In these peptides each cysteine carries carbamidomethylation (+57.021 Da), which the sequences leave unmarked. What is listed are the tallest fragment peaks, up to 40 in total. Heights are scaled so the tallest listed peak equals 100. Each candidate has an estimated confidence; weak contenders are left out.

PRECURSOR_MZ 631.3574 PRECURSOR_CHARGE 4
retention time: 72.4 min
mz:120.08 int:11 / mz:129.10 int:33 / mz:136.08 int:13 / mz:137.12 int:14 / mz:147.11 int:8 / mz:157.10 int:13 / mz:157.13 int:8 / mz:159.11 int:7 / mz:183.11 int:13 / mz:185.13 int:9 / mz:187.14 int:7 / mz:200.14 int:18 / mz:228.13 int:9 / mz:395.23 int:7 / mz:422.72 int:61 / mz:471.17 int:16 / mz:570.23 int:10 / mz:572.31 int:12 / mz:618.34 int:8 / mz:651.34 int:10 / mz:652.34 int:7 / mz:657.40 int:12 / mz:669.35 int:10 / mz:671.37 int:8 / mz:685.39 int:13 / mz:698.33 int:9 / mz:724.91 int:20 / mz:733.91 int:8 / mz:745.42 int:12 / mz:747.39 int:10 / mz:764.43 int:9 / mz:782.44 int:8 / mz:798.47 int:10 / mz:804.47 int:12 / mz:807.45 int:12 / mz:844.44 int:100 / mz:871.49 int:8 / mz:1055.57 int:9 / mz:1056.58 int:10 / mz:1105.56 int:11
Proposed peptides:
1) QVALADAILINKTDLVPEEDVKK	0.90
Modifications: none
Molecular formula: C112H192N28O37
Calculated mass: 2521.4003 Da
Precursor error: +0.1 ppm
Cleavages seen: 8 of 22
Observed mass: 2521.400 Da
Order taken from the database: Q1-V2, A3-A7, L9-D14, L15-V16, E19-K22
Fragment ions:
* 129.10 = y1-18
* 147.11 = y1
* 157.13 = int(AL-28)
* 185.13 = int(AL)
* 200.14 = a2
* 228.13 = b2
* 395.23 = b4-17
* 422.72 = y7(2+)
* 471.17 = int(PEED)
* 618.34 = y5
* 651.34 = b7-18
* 669.35 = b7
* 698.33 = int(PEEDVK)
* 724.91 = b14-18(2+)
* 733.91 = b14(2+)
* 747.39 = y6
* 764.43 = b8-18
* 782.44 = b8
* 844.44 = y7

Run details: Organism: Homo sapiens. Experimental condition: extract: whole proteome; method: triplex SILAC (light/medium/heavy), basic reversed-phase fractionation, Q Exactive; silac mix: light lenalidomide 1 uM, medium lenalidomide 10 uM, heavy DMSO; fraction: 09. Proteolytic enzyme: trypsin. Fragmentation method: HCD.